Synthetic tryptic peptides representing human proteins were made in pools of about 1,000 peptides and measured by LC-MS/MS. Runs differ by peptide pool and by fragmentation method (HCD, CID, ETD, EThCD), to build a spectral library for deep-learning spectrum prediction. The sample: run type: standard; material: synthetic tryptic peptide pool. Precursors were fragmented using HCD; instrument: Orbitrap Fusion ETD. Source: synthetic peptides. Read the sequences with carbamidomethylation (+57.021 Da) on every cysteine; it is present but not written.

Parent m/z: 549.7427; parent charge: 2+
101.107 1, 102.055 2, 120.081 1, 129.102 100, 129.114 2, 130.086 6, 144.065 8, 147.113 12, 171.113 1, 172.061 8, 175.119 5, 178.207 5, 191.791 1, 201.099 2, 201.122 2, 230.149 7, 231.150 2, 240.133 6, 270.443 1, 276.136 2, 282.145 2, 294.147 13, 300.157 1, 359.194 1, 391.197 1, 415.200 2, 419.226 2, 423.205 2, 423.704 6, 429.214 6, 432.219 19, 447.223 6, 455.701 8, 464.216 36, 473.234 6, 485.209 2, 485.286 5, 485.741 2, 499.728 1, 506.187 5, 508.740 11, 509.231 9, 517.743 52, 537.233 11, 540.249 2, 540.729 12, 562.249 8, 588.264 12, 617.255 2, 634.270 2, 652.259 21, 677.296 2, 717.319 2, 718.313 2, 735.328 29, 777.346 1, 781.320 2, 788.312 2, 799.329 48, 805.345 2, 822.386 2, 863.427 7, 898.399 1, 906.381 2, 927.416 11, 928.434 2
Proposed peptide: [+42.0106]-EKFDNEM[+15.9949]K [highly likely]
Modifications: acetylation on the N-terminus and oxidation on M7
Formula: C46H71N11O18S
Calculated mass: 1097.4699 Da
Explained intensity: 85%
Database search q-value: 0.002
Observed mass: 1097.471 Da
Order taken from the database: N5-E6
Fragment matches:
immonium K	101.11
immonium E	102.06
immonium F	120.08
y1-H2O	129.10
y1-NH3	130.09
a1	144.07
y1	147.11
b1	172.06
y2-CH4SO	230.15
y2-CH4SO iso1	231.15
y2-H2O	276.14
b2-H2O	282.15
y2	294.15
b2	300.16
y3-CH4SO	359.19
int KFD	391.20
a3	419.23
b3-H2O	429.21
y7-CH4SO++	432.22
b3	447.22
y7-NH3++	455.70
y7++	464.22
y4-CH4SO	473.23
int FDNE	506.19
precursor-CH4SO++	517.74
y4	537.23
precursor-H2O++	540.73
b4	562.25
y5-CH4SO	588.26
y5	652.26
y6-CH4SO	735.33
a6	777.35
y6-H2O	781.32
b6-NH3	788.31
y6	799.33
b6	805.35
y7-CH4SO	863.43
y7	927.42